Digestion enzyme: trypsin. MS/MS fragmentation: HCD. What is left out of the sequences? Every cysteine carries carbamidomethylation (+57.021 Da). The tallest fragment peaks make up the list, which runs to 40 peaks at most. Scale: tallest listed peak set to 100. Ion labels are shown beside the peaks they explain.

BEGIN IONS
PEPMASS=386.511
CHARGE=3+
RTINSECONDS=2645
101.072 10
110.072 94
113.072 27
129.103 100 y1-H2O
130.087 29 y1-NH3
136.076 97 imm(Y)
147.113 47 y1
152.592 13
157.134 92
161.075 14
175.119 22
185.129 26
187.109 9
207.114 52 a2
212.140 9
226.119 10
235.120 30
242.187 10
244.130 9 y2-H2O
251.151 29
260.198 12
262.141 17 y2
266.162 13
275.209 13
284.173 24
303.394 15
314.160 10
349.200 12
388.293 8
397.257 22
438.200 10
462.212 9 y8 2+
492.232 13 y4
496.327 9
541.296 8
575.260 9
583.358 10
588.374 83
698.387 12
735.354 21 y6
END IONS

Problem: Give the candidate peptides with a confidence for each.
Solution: AYGMDKTEDK
Match probability: 0.99

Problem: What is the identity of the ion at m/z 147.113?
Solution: What appears at m/z 147.113 is y1, namely the last residue (K), charge 1+.